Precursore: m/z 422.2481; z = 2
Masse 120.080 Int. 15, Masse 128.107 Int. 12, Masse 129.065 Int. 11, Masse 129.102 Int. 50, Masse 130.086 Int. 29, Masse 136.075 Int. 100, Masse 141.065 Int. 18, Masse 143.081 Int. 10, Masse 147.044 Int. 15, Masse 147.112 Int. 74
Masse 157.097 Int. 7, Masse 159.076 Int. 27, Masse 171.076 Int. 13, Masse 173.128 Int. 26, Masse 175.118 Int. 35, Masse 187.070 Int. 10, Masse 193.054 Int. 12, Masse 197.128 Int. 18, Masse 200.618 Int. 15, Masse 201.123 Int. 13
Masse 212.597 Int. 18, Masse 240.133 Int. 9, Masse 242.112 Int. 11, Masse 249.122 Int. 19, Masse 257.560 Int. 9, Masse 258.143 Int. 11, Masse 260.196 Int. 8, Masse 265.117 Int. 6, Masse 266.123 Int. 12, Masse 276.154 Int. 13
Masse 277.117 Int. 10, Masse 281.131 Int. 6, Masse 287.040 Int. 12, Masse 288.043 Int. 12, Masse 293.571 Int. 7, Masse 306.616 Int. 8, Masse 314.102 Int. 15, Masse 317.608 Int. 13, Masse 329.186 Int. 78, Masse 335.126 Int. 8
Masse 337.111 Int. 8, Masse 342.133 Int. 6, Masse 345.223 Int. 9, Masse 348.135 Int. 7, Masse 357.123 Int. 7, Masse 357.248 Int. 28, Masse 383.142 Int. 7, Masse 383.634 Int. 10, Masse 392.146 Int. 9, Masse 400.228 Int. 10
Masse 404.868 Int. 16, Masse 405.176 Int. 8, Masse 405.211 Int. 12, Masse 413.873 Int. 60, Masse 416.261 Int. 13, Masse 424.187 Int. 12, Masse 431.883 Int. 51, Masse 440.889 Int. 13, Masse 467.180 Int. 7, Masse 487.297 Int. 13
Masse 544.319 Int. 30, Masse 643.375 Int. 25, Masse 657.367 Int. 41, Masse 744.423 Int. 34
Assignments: 147.112 [y1 +K]; 260.196 [y2 +I]; 357.248 [y3 +P]; 643.375 [y6 +GTQ]; 744.423 [y7 +T]; 201.123 [b2 +VT]; 258.143 [b3 +G]; 129.102 [y1-18]; 130.086 [y1-17]; 240.133 [b3-18]; 173.128 [a2]
Match: VTGTQPIK 0.99
Mods: none | Elemental formula: C37H66N10O12 | Precursor mass error: -5.4 ppm | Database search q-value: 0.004 | Protein: Titin (Ttn, A2ASS6) | Measured neutral mass: 842.482 Da | Specificity: one end was not made by the enzyme | Order not fixed by the main ion series: T4-Q5

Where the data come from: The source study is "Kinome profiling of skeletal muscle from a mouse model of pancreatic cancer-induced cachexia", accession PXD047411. Species: Mus musculus. The study examines how pancreatic cancer-induced cachexia changes the active kinome of skeletal muscle. Mice received orthotopic pancreatic cancer cells or a sham surgery. Quadriceps muscle was collected when tumour-bearing mice showed cachexia and was profiled by kinase inhibitor bead enrichment and LC-MS/MS. Conditions of this sample: strain: C57BL/6J; material: quadriceps muscle; extract: multiplexed kinase inhibitor bead enrichment. The sample was digested using trypsin. Precursors were fragmented using HCD; instrument: Q Exactive HF.